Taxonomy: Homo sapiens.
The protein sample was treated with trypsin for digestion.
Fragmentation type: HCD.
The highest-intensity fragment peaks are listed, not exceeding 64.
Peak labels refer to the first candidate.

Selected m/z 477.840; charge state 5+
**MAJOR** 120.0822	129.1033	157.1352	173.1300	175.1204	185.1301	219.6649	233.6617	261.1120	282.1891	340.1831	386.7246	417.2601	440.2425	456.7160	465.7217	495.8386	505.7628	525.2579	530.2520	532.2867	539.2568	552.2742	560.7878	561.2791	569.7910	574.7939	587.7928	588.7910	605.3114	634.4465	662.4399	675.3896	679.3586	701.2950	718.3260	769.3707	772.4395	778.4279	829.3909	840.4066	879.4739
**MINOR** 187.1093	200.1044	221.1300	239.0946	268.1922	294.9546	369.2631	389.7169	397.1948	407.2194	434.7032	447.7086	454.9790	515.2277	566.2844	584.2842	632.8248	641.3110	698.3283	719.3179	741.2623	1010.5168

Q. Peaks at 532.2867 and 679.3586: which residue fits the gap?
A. gap=147.0719; residue=phenylalanine (F); residue mass=147.0684

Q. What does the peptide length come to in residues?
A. 20 residues long.

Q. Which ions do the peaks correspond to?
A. 175.1204 (y1) | 417.2601 (y3) | 532.2867 (y4) | 679.3586 (y5) | 340.1831 (y5 2+) | 778.4279 (y6) | 389.7169 (y6 2+) | 879.4739 (y7) | 440.2425 (y7 2+) | 1010.5168 (y8) | 505.7628 (y8 2+) | 569.7910 (y9 2+) | 605.3114 (y10 2+) | 515.2277 (b4) | 701.2950 (b6) | 829.3909 (b7) | 465.7217 (b8 2+) | 539.2568 (b9 2+) | 588.7910 (b10 2+) | 560.7878 (y9-H2O 2+) | 561.2791 (y9-NH3 2+) | 456.7160 (b8-H2O 2+) | 530.2520 (b9-H2O 2+) | 200.1044 (internal AQ) | 120.0822 (Imm-F)

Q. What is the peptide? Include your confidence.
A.
- NREDGEKTFVAQMTVFDKNR, 99%

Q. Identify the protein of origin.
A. Polycomb protein SUZ12 (SUZ12, Q15022), residues 287 to 306.

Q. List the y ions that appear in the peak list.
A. y1, y3, y4, y5, y6, y7, y8, y9 and y10.